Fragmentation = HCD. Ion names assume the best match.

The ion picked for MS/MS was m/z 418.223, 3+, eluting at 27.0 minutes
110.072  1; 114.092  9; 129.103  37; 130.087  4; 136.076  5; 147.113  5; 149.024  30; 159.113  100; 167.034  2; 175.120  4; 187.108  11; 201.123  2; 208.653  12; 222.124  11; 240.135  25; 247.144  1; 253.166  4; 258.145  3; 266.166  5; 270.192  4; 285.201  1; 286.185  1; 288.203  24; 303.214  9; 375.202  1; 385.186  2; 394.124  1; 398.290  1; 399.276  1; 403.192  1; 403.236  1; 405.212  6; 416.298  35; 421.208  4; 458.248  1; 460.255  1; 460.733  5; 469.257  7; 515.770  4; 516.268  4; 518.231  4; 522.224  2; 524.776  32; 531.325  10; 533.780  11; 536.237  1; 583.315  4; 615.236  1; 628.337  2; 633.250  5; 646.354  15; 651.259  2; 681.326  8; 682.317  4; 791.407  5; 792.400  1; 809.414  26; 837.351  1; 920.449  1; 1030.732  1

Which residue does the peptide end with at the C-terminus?
It is lysine (K).

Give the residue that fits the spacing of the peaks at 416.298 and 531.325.
It works out to 115.027, which fits aspartate (D) (residue mass 115.027).

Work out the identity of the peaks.
129.10 [y1-H2O]; 130.09 [y1-NH3]; 136.08 [imm(Y)]; 147.11 [y1]; 159.11 [a2]; 187.11 [b2]; 208.65 [y3++]; 240.14 [int(EK-H2O)]; 258.15 [int(EK)]; 266.17 [y4++]; 270.19 [int(IR)]; 285.20 [y2-H2O]; 286.19 [y2-NH3]; 303.21 [y2]; 394.12 [int(YDD)]; 398.29 [y3-H2O]; 399.28 [y3-NH3]; 405.21 [y6++]; 416.30 [y3]; 421.21 [int(EKY)]; 460.26 [y7-H2O++]; 469.26 [y7++]; 524.78 [y8-H2O++]; 531.33 [y4]; 533.78 [y8++]; 536.24 [int(EKYD)]; 583.32 [y9++]; 628.34 [y5-H2O]; 646.35 [y5]; 791.41 [y6-H2O]; 809.41 [y6]

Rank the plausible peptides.
SVEKYDDIRK
Assignment confidence: 0.99
Alternative assignments: nothing close

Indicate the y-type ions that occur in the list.
y1, y2, y3, y4, y5, y6, y7, y8 and y9.

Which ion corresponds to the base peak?
m/z 159.113: a2, the first 2 residues (SV), charge 1+, minus CO.

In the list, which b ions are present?
b2.

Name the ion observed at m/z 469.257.
The ion at m/z 469.257 is y7++, corresponding to the last 7 residues (KYDDIRK), charge 2+.